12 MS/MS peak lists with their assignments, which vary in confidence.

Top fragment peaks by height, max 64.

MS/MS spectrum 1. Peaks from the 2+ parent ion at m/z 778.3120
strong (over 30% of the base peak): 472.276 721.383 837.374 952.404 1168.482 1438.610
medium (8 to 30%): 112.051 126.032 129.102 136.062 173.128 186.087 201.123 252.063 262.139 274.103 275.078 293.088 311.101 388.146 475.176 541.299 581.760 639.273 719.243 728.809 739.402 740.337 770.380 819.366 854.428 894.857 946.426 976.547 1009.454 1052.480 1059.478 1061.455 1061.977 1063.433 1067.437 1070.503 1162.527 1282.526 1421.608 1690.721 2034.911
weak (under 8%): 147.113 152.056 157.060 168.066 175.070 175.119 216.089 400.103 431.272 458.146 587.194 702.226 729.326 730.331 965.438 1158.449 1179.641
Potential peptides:
1) SDANSEDPTS[+79.9663]PIDK, probability 0.99
Modifications: phosphorylation on S10; Calculated monoisotopic mass: 1554.6087 Da; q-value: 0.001; Source protein: BZIP domain-containing protein (A0A913WYB2); Residues the ladder does not order: S1-A3, P8-T9, P11-I12
Peaks accounted for:
y1 147.113
y2 262.139
y4 472.276
y5 639.273
y7 837.374
y8 952.404
y10 1168.482
y11 1282.526
b3 274.103
b4 388.146
b5 475.176
b7 719.243
y1-18 129.102
y5-98 541.299
y7-98 739.402
y7-18 819.366
y8-98 854.428
y9-18 1063.433
y10-98 1070.503
b5-17 458.146
b6-17 587.194
b7-17 702.226
a2 175.070
precursor-98^2+ 729.326
int AN 186.087

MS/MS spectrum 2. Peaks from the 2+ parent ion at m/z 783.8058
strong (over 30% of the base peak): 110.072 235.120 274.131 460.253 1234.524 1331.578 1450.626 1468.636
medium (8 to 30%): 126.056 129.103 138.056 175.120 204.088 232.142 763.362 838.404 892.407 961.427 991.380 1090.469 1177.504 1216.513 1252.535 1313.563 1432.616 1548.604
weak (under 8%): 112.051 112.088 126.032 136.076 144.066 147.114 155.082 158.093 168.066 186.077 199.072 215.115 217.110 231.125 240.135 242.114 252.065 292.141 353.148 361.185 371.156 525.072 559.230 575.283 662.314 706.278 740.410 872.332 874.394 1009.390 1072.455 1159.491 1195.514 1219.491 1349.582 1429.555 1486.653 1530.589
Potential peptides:
1) HPGSES[+79.9663]ETSDVEGR, probability 0.90
2) HPGS[+79.9663]ESETSDVEGR, probability 0.05
The doubt is over which residue is modified.
Modifications: phosphorylation on S6; Calculated monoisotopic mass: 1565.5995 Da; Source protein: Protein HID1 (A0A913XAC9); Residues the ladder does not order: S4-S6
Peaks accounted for, taking the likeliest candidate:
y1 175.120
y2 232.142
y3 361.185
y4 460.253
y5 575.283
y6 662.314
y7 763.362
y8 892.407
y13 1429.555
b2 235.120
b3 292.141
y1-17 158.093
y2-17 215.115
y8-18 874.394
y9-98 961.427
y10-98 1090.469
y11-98 1177.504
y12-98 1234.524
y13-98 1331.578
b2-18 217.110
b3-18 274.131
b7-98 706.278
b10-98 1009.390
int PG 155.082
int PGS 242.114
int PGSE 371.156
imm H 110.072
imm R-17 112.088

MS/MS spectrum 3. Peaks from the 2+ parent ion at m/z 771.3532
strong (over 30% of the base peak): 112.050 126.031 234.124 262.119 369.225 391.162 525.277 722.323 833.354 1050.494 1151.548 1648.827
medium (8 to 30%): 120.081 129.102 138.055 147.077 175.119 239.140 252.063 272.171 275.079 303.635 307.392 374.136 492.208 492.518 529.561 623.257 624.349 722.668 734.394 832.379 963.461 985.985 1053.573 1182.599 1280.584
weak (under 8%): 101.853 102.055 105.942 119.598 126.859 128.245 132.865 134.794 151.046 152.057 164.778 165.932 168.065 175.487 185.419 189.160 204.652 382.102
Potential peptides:
1) NFETSIQVSS[+79.9663]PPR, probability 0.90
2) NFETSIQVS[+79.9663]SPPR, probability 0.05
The doubt is over which residue is modified.
Modifications: phosphorylation on S10; Calculated monoisotopic mass: 1540.6923 Da; Source protein: Uncharacterized protein (A0A913WST1); Residues the ladder does not order: N1-F2, I6-Q7, S9-S10
Peaks accounted for, taking the likeliest candidate:
y1 175.119
y2 272.171
y3 369.225
y5 623.257
y6 722.323
y8 963.461
y9 1050.494
y10 1151.548
y11 1280.584
b2 262.119
b3 391.162
b4 492.208
y5-98 525.277
y6-98 624.349
y7-18 832.379
y7-17 833.354
y10-98 1053.573
y11-98 1182.599
b3-17 374.136
a2 234.124
imm E 102.055
imm F 120.081

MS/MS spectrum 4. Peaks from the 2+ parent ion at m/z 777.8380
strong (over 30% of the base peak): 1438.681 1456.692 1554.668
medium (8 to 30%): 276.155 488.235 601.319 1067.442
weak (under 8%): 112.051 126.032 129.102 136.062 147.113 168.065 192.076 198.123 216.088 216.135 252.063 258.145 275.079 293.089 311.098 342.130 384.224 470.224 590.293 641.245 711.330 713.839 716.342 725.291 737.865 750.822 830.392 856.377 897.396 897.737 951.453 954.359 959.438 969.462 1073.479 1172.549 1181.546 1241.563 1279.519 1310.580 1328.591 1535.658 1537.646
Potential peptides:
1) KSS[+79.9663]VNENDLPDEK, probability 0.95
Modifications: phosphorylation on S3; Calculated monoisotopic mass: 1553.6610 Da; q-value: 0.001; Source protein: SEC7 domain-containing protein (A0A913X1W0); Residues the ladder does not order: K1-S2, P10-D11
Peaks accounted for:
y1 147.113
y2 276.155
y4 488.235
y5 601.319
y6 716.342
y7 830.392
y8 959.438
y9 1073.479
y10 1172.549
b2 216.135
b6 725.291
b8 954.359
b9 1067.442
b11 1279.519
y1-18 129.102
y2-18 258.145
y4-18 470.224
y11-98 1241.563
y12-98 1328.591
b2-18 198.123
b4-98 384.224
b8-98 856.377
b9-98 969.462
b11-98 1181.546
b12-98 1310.580
precursor 1554.668
int PDE 342.130

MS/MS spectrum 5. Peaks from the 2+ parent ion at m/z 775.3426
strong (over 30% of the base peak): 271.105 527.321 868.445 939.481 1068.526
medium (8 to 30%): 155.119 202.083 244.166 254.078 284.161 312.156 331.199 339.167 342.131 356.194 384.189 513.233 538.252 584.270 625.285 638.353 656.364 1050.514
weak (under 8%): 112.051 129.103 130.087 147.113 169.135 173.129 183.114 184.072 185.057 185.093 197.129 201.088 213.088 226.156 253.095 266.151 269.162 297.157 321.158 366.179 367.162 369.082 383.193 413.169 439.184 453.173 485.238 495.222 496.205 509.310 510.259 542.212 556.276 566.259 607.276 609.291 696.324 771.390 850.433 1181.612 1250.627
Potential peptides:
1) SNS[+79.9663]IEAPDEPVSPK, probability 0.98
Modifications: phosphorylation on S3; Calculated monoisotopic mass: 1548.6709 Da; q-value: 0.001; Source protein: TBC1 domain family member 1 (A0A913XYD9); Residues the ladder does not order: S1-N2, P10-V11
Peaks accounted for:
y1 147.113
y2 244.166
y3 331.199
y5 527.321
y6 656.364
y7 771.390
y8 868.445
y9 939.481
y10 1068.526
y11 1181.612
b2 202.083
b3 369.082
y1-18 129.103
y1-17 130.087
y2-18 226.156
y5-18 509.310
y6-18 638.353
y8-18 850.433
y10-18 1050.514
y12-98 1250.627
b2-18 184.072
b2-17 185.057
b3-98 271.105
b4-98 384.189
b5-98 513.233
b6-98 584.270
int PV-28 169.135
int SP 185.093
int PV 197.129
int EA 201.088
int PD 213.088
int PVS-18 266.151
int PVS 284.161
int PDE 342.131
int EAPD 413.169
int PDEP 439.184
int PDEPV 538.252
int PDEPVS 625.285

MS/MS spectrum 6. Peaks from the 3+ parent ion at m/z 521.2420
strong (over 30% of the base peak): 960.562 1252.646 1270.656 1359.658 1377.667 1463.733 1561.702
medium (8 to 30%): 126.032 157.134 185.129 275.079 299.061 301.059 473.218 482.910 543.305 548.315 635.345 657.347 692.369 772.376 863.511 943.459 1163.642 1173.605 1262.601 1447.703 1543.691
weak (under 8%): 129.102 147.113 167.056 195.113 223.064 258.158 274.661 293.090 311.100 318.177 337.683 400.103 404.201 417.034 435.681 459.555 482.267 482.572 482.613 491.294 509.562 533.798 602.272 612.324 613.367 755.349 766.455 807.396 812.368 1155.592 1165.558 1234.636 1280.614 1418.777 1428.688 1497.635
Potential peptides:
1) LRGS[+79.9663]FNDGSGSTRK, probability 0.90
Modifications: phosphorylation on S4; Calculated monoisotopic mass: 1560.7046 Da; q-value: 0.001; Residues the ladder does not order: L1-N6, S11-R13
Peaks accounted for:
y1 147.113
y4 491.294
y5 548.315
y5^2+ 274.661
y6 635.345
y6^2+ 318.177
y7 692.369
y8 807.396
y8^2+ 404.201
b7^2+ 435.681
y1-18 129.102
y7-18^2+ 337.683
b5-98 543.305
b6-98 657.347
b7-98 772.376
precursor 1561.702

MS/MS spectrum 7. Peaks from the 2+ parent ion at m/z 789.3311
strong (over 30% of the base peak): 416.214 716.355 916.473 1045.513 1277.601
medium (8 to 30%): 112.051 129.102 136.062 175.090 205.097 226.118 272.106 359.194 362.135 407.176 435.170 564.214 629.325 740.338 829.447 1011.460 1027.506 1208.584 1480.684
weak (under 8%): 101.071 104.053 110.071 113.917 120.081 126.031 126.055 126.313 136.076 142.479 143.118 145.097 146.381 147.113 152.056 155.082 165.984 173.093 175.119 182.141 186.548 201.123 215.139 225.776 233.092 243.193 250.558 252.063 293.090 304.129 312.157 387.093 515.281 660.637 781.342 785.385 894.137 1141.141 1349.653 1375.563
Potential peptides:
1) MAS[+79.9663]YESISNVGPDK, probability 0.99
Modifications: phosphorylation on S3; Calculated monoisotopic mass: 1576.6480 Da; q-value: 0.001; Residues the ladder does not order: M1-A2, P12-D13
Peaks accounted for:
y1 147.113
y3 359.194
y4 416.214
y5 515.281
y6 629.325
y7 716.355
y8 829.447
y9 916.473
y10 1045.513
y11 1208.584
y12 1375.563
y1-18 129.102
y10-18 1027.506
y12-98 1277.601
b3-98 272.106
b4-98 435.170
b5-98 564.214
a2 175.090
precursor-98^2+ 740.338
int GP 155.082
int SI 201.123
imm M 104.053
imm Y 136.076

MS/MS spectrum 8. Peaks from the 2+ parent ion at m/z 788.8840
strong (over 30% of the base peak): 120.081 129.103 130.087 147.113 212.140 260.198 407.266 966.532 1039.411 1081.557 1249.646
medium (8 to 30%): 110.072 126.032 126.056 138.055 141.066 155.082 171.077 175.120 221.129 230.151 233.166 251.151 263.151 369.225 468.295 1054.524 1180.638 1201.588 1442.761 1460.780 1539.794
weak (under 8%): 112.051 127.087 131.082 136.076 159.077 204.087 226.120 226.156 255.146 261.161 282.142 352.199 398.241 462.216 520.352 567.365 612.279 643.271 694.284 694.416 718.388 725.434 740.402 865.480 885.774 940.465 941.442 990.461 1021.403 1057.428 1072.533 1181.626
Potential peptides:
1) KTS[+79.9663]VDTGNSSIFIK, probability 0.95
Modifications: phosphorylation on S3; Calculated monoisotopic mass: 1575.7546 Da; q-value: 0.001; Source protein: non-specific serine/threonine protein kinase (A0A913YQG4); Residues the ladder does not order: K1-T2, S3-V4, G7-N8
Peaks accounted for:
y1 147.113
y2 260.198
y3 407.266
y4 520.352
y6 694.416
y8 865.480
y9 966.532
y10 1081.557
b2 230.151
b10 1057.428
y1-18 129.103
y1-17 130.087
y12-98 1249.646
b2-18 212.140
b4-98 398.241
b6-18 694.284
b10-18 1039.411
b11-98 1072.533
int TG-28 131.082
int TG-18 141.066
int TG 159.077
int IF-28 233.166
int IF 261.161
imm F 120.081

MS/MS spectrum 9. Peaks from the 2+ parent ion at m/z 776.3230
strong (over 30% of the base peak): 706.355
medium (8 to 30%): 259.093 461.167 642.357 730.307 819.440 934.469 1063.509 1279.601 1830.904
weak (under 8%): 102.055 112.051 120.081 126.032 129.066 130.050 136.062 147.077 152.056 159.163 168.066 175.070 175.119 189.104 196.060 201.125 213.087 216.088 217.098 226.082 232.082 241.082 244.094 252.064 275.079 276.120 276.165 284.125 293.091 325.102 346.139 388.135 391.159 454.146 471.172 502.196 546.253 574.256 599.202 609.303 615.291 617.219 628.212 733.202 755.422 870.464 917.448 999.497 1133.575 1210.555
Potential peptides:
1) SSS[+79.9663]FEDIPSM[+15.9949]VTR, probability 0.95
Modifications: phosphorylation on S3 and oxidation on M10; Calculated monoisotopic mass: 1550.6324 Da; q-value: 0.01; Source protein: J domain-containing protein (A0A913X3V9); Residues the ladder does not order: S3-F4, S9-V11
Peaks accounted for:
y1 175.119
y2 276.165
y5 609.303
y6 706.355
y7 819.440
y8 934.469
y9 1063.509
b2 175.070
b6 733.202
y6-64 642.357
y8-64 870.464
y8-17 917.448
y9-64 999.497
b3-98 244.094
b4-98 391.159
a2 147.077
int VT 201.125
imm E 102.055
imm F 120.081

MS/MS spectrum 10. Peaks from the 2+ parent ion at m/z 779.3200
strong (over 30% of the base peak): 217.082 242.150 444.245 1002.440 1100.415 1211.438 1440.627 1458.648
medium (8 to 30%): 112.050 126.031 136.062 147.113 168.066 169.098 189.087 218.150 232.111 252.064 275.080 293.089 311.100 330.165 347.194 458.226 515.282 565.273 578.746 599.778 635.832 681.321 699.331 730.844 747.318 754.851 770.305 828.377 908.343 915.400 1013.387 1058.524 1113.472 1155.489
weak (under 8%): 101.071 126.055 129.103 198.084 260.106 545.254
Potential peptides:
1) SELQSSEDS[+79.9663]APEAK, probability 0.95
Modifications: phosphorylation on S9; Calculated monoisotopic mass: 1556.6243 Da; Source protein: DNA polymerase epsilon subunit 3 (A0A913Y6G3); Residues the ladder does not order: S1-E2, S6-S9
Peaks accounted for:
y1 147.113
y2 218.150
y3 347.194
y4 444.245
y5 515.282
y9 1013.387
y10 1100.415
b2 217.082
b3 330.165
b4 458.226
b5 545.254
b11 1211.438
y1-18 129.103
y7-98 699.331
y8-98 828.377
y8-18 908.343
y9-98 915.400
y10-98 1002.440
b11-98 1113.472
a2 189.087
precursor-18^2+ 770.305
int AP 169.098
int LQ 242.150
imm Q 101.071

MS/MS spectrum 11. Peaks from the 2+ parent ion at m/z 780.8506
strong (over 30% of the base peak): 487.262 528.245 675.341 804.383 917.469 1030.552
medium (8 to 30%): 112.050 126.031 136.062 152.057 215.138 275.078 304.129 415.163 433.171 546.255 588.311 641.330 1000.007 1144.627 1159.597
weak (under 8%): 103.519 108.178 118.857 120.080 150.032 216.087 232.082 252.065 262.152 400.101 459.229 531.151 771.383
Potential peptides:
1) SS[+79.9663]FELLESTPGASR, probability 0.50
2) S[+79.9663]SFELLESTPGASR, probability 0.45
The doubt is over which residue is modified.
Source protein: Uncharacterized protein (A0A913XR91)
Peaks accounted for, taking the likeliest candidate:
y2 262.152
y5 487.262
y6 588.311
y7 675.341
y8 804.383
y9 917.469
y10 1030.552
y11 1159.597
b4 531.151
b3-98 304.129
b4-98 433.171
b5-98 546.255
imm F 120.080

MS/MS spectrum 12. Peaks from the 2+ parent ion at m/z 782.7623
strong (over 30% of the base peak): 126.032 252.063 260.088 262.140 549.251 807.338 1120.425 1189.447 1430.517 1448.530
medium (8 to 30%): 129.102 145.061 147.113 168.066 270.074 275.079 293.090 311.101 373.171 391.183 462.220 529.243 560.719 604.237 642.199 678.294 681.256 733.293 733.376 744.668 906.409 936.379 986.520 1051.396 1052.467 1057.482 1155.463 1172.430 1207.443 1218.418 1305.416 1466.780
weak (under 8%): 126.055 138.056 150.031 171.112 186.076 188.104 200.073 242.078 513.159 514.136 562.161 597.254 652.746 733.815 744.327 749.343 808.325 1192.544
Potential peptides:
1) SGDSS[+79.9663]DEEESAEDK, probability 0.98
Modifications: phosphorylation on S5; Calculated monoisotopic mass: 1563.5098 Da; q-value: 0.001; Source protein: vesicle-fusing ATPase (A0A913YV21); Residues the ladder does not order: S1-G2, S4-D6
Peaks accounted for:
y1 147.113
y2 262.140
y3 391.183
y4 462.220
y5 549.251
y6 678.294
y7 807.338
y8 936.379
b2 145.061
b3 260.088
y1-18 129.102
y3-18 373.171
y10-98 1120.425
y10-98^2+ 560.719
y11-98^2+ 604.237
b3-18 242.078

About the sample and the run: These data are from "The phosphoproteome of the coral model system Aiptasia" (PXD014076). Organism(s): Exaiptasia diaphana. Recorded for this sample: material: whole anemones; extract: TiO2 phosphopeptide enrichment after high pH fractionation. The digesting enzyme was trypsin. Processing: isotope clusters collapsed and converted to charge 1; other peaks left as measured.